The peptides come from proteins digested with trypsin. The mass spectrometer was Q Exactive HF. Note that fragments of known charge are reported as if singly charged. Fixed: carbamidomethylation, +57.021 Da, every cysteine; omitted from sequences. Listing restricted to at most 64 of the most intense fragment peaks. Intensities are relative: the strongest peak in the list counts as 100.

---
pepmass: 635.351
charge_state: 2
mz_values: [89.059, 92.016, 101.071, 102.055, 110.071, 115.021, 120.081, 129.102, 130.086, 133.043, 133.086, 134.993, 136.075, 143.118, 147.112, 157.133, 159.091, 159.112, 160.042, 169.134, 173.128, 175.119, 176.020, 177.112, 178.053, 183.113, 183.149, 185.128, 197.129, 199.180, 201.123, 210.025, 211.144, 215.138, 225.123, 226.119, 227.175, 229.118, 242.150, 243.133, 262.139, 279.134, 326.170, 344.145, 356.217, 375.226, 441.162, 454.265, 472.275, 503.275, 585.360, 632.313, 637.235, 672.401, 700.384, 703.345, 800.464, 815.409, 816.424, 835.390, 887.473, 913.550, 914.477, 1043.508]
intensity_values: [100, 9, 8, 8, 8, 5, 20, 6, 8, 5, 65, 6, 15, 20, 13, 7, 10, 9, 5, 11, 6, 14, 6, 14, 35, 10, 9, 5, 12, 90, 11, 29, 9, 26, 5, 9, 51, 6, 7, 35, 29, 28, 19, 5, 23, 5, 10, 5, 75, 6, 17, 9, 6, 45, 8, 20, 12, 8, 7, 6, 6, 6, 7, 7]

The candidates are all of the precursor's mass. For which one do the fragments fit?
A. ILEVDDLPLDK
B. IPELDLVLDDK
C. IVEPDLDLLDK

A fits best. b and y ions matched in the spectrum: 10 for A, 3 for B and 3 for C.

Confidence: near certain, 99%
Peak identities: imm E at 102.055; y(1)-H2O at 129.102; y(1)-NH3 at 130.086; y(1) at 147.112; a(2) at 199.180; b(2) at 227.175; y(2) at 262.139; int DLP at 326.170; int EVD at 344.145; b(3) at 356.217; y(3) at 375.226; y(4)-H2O at 454.265; y(4) at 472.275; y(5) at 585.360; y(6) at 700.384; y(7) at 815.409; y(8) at 914.477